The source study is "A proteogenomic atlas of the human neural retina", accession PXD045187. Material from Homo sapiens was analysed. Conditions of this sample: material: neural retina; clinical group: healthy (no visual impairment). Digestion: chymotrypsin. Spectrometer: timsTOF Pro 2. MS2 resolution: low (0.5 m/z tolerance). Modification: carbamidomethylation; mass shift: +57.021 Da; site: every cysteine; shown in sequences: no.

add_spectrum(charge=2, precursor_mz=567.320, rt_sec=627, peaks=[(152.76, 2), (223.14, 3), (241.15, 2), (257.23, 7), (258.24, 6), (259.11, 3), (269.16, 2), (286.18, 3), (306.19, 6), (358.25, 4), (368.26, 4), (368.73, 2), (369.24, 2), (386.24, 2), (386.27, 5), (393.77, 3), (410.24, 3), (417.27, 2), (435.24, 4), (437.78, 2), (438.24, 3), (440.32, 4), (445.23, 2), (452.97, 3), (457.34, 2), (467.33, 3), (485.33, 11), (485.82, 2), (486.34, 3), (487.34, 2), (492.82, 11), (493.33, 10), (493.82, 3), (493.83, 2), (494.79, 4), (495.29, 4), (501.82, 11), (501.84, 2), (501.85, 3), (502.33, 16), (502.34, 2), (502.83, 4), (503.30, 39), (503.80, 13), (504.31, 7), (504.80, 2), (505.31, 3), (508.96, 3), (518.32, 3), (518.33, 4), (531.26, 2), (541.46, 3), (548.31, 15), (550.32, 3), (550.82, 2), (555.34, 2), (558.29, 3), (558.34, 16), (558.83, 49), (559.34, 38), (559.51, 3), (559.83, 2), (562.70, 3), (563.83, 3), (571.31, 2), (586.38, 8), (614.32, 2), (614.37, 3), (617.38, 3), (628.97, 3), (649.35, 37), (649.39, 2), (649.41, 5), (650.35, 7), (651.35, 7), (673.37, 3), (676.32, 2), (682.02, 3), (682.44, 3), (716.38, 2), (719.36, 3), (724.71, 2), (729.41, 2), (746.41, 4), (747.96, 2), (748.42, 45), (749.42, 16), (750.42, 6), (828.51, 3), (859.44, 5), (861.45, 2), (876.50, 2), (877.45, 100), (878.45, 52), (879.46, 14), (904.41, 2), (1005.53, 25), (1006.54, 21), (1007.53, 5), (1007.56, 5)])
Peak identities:
- b2, 257.23
- y2, 306.19
- a3, 358.25
- b3-18, 368.26
- b3, 386.27
- y3, 435.24
- b4-18, 467.33
- b4, 485.33
- b8^2, 492.82
- y8^2, 503.30
- y4-17, 531.26
- y4, 548.31
- precursor-18^2, 558.34
- b5, 586.38
- y5, 649.35
- b6-17, 682.44
- y6, 748.42
- y6 13C, 749.42
- b7, 828.51
- y7-18, 859.44
- y7, 877.45
- y7 13C, 878.45
- y8, 1005.53
Proposed sequence: KKEVTLERM 99%
Modifications: none
Formula: C48H88N14O15S
Theoretical neutral mass: 1132.6274 Da
Protein: Guanine nucleotide-binding protein G(T) subunit gamma-T1 (GNGT1, P63211)
Species: Homo sapiens
Neutral mass: 1132.625 Da
Residues the ladder does not order: none